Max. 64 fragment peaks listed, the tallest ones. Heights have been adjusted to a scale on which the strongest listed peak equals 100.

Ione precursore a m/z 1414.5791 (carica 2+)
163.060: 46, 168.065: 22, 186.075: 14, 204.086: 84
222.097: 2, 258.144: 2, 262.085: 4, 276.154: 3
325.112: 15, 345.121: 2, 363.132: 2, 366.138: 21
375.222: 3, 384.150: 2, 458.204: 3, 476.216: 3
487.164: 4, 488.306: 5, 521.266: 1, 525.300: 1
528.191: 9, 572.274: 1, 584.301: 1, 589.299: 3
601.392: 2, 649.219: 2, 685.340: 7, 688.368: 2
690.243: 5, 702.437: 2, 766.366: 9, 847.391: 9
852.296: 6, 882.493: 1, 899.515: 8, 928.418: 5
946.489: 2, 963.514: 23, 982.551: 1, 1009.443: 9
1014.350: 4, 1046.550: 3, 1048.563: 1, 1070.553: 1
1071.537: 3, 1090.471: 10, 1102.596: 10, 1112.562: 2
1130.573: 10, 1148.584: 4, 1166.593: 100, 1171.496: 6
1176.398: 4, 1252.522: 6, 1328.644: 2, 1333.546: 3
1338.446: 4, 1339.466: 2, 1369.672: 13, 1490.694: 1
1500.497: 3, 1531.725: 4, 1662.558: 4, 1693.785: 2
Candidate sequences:
1. N(HexNAc2Hex9)M(ox)TLLVEK (confidence 0.90)
PTMs: an N-glycan of composition HexNAc2Hex9 on N1 and oxidation on M2; Monoisotopic mass: 2827.1448 Da; Precursor error: -0.4 ppm; Share of listed intensity explained: 65%; Backbone bonds with an ion: 5 of 7; Precursor neutral mass: 2827.144 Da; Order not fixed by the main ion series: N1-M2, E7-K8
Assignments:
168.065 ox HexNAc-2H2O
186.075 ox HexNAc-H2O
204.086 ox HexNAc
258.144 y2-H2O
262.085 b2
276.154 y2
345.121 b3-H2O
363.132 b3
366.138 ox HexHexNAc
375.222 y3
458.204 b4-H2O
476.216 b4
488.306 y4
525.300 b5-CH4SO
528.191 ox Hex2HexNAc
572.274 b5-NH3
589.299 b5
601.392 y5
685.340 Y2++
688.368 b6
702.437 y6
766.366 Y3++
847.391 Y4++
928.418 Y5++
963.514 Y0
1166.593 Y1
1369.672 Y2
1531.725 Y3
1693.785 Y4

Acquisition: Digestion: trypsin. Fragmentation = HCD.